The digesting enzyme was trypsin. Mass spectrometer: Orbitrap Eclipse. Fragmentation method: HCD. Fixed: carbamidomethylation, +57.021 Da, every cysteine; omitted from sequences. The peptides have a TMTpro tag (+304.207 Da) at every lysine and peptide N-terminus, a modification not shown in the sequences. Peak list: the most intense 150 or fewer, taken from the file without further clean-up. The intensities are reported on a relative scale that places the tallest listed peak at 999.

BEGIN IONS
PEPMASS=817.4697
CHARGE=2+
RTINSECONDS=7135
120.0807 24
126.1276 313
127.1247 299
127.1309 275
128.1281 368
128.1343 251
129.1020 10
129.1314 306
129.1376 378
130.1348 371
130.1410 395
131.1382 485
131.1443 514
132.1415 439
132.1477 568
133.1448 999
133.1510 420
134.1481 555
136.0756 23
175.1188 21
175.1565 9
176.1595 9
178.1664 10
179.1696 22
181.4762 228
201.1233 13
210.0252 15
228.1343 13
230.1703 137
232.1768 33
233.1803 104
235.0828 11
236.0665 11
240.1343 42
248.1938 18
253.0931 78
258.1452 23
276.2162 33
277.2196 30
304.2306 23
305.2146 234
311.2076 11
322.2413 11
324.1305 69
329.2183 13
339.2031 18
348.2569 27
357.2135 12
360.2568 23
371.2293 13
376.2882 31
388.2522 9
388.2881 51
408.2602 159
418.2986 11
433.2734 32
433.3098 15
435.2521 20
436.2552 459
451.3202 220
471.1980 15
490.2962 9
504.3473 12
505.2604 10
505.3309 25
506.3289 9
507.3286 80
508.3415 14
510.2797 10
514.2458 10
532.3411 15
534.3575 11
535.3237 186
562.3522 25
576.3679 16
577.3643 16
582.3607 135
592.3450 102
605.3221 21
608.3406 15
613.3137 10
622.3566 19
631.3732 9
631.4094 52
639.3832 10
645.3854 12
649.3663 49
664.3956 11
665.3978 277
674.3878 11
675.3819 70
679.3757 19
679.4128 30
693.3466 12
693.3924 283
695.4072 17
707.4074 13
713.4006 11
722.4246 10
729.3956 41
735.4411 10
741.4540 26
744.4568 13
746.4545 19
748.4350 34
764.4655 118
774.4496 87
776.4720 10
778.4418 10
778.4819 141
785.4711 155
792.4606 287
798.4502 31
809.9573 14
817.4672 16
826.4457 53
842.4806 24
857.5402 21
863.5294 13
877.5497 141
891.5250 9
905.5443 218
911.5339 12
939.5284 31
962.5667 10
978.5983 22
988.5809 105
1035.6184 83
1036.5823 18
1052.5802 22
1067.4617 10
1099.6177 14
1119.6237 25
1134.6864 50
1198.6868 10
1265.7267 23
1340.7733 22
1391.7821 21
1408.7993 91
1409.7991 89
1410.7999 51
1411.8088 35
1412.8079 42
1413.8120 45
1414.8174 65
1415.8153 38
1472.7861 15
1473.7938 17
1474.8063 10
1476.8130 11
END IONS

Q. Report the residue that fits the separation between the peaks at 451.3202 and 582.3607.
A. The peaks are 131.0405 apart, matching methionine (M) with residue mass 131.0405.

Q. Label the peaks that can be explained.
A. y1 = 451.3202, y2 = 582.3607, y3 = 729.3956, y4 = 842.4806, y7 = 1099.6177, y8 = 1198.6868, b1 = 436.2552, b2 = 535.3237, b3 = 592.3450, b4 = 693.3924, b5 = 792.4606, b6 = 905.5443, b7 = 1052.5802, y1-H2O = 433.3098, y4-CH4SO = 778.4819, y6-CH4SO = 978.5983, y7-CH4SO = 1035.6184, y8-CH4SO = 1134.6864, b4-H2O = 675.3819, b5-H2O = 774.4496, b7-CH4SO = 988.5809, b8-CH4SO = 1119.6237, a1 = 408.2602, a2 = 507.3286, a4 = 665.3978, a5 = 764.4655, a6 = 877.5497, precursor-CH4SO(2+) = 785.4711, precursor(2+) = 817.4672, int(VGT-H2O) = 240.1343, int(VGT) = 258.1452, int(VGTV) = 357.2135, int(GTVI) = 371.2293, cleaved tag = 305.2146, tag reporter = 126.1276, tag reporter = 127.1247, tag reporter = 127.1309, tag reporter = 128.1281, tag reporter = 128.1343, tag reporter = 129.1314, tag reporter = 129.1376, tag reporter = 130.1348, tag reporter = 130.1410, tag reporter = 131.1382, tag reporter = 131.1443, tag reporter = 132.1415, tag reporter = 132.1477, tag reporter = 133.1448, tag reporter = 133.1510, tag reporter = 134.1481

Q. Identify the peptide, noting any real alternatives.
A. MVGTVIM[Oxidation]MK
Chance of being right: 0.99
Other candidates: none found

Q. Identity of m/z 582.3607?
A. Peak m/z 582.3607 -> y2: the last 2 residues (MK), charge 1+.